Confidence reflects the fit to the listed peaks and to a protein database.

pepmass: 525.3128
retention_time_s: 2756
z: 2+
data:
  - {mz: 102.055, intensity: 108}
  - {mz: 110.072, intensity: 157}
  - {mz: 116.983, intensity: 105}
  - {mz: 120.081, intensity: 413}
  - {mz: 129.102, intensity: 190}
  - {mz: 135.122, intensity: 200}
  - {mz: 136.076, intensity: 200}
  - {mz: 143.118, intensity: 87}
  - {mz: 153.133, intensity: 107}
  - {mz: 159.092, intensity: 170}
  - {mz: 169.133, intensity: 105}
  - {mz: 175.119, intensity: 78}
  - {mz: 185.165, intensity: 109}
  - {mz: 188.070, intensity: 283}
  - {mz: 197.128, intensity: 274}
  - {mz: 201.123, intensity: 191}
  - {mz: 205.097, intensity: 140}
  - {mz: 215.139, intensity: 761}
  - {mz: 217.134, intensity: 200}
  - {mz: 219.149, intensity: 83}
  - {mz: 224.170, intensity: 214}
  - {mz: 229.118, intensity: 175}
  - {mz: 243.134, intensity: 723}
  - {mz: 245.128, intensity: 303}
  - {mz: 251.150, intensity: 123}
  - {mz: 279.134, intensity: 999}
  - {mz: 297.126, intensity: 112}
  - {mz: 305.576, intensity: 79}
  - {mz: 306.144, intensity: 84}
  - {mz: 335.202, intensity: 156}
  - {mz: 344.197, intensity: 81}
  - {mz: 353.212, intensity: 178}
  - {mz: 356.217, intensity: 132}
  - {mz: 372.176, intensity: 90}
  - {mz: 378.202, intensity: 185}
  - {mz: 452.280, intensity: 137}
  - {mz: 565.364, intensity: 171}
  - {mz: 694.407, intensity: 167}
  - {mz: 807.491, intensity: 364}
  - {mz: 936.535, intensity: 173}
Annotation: 153.133 (y1 +K(+6.02)) | 224.170 (y2 +A) | 353.212 (y3 +E) | 452.280 (y4 +V) | 565.364 (y5 +L) | 694.407 (y6 +E) | 807.491 (y7 +L) | 936.535 (y8 +E) | 243.134 (b2 +IE) | 356.217 (b3 +L) | 135.122 (y1-H2O) | 335.202 (y3-H2O) | 215.139 (a2) | 372.176 (internal-ELE) | 102.055 (imm. E)
Call: IELELVEAK(+6.02)
Confidence in the match: very strong
Close rivals: none
PTMs: a heavy SILAC label on K9 | Molecular formula: C41[13C]6H82N10O16 | Protein match: Titin (Ttn, A2ASS6) | Location: 11299-11307 | Protein's organism: Mus musculus

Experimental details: Sample source (organism): Mus musculus. Experimental condition: treatment: pulsed SILAC heavy lysine diet. Proteolytic enzyme: trypsin. The peptide ions were fragmented by HCD.